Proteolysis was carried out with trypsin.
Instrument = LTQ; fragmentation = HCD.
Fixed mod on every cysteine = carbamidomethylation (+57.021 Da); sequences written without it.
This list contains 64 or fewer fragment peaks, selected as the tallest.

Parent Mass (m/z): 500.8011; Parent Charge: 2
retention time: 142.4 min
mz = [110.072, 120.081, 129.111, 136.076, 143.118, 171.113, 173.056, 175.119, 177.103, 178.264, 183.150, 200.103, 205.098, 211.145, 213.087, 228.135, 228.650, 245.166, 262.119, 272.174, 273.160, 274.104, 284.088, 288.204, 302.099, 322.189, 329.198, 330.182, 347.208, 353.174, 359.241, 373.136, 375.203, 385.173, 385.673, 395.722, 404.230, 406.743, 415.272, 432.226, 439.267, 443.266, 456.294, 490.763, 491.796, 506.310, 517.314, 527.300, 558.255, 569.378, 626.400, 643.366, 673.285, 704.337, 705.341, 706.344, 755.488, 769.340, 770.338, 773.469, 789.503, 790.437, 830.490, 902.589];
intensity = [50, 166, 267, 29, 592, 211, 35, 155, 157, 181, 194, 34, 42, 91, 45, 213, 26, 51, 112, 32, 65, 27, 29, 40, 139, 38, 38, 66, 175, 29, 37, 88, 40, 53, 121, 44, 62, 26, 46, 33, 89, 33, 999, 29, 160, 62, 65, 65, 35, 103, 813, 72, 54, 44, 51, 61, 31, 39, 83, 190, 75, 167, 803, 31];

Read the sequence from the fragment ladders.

At charge 2+, a precursor m/z of 500.8011 gives a neutral mass of 999.588 Da.

Reading the y ions from the C-terminus, with water plus a proton (19.018) as the start:
y1 175.119: +156.101 = R
y2 288.204: +113.085 = L/I
y3 359.241: +71.037 = A
y4 456.294: +97.053 = P
y5 569.378: +113.084 = L/I
y6 626.400: +57.022 = G
y7 773.469: +147.069 = F
y8 830.490: +57.021 = G
Final y -> MH+: 170.10 = a gap that may be A + V, or G + L/I (this step gives no order)

b ladder, starting at 1.007 for a proton, read from the N-terminus:
b2 171.113: +170.106 = a gap that may be A + V, or G + L/I (this step gives no order)
b3 228.135: +57.022 = G
b4 375.203: +147.068 = F
b5 432.226: +57.023 = G

Sequence with mass gaps: (170.106 Da)GFGLPALR. L is written for L/I.

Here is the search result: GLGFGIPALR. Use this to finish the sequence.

The gap of 170.106 is GL, calculated 170.106.
Its calculated mass is 999.587 Da, and the precursor gives 999.588.

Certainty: 99%
Annotation: 120.081 -> Imm-F, 143.118 -> a(2), 171.113 -> b(2), 175.119 -> y(1), 177.103 -> GF-CO internal, 183.150 -> IP-CO internal, 205.098 -> GF internal, 211.145 -> IP internal, 228.135 -> b(3), 262.119 -> GFG internal, 288.204 -> y(2), 347.208 -> a(4), 359.241 -> y(3), 375.203 -> b(4), 404.230 -> a(5), 432.226 -> b(5), 439.267 -> y(4)-NH3, 456.294 -> y(4), 491.796 -> precursor-H2O++, 527.300 -> b(6)-H2O, 569.378 -> y(5), 626.400 -> y(6), 773.469 -> y(7), 830.490 -> y(8)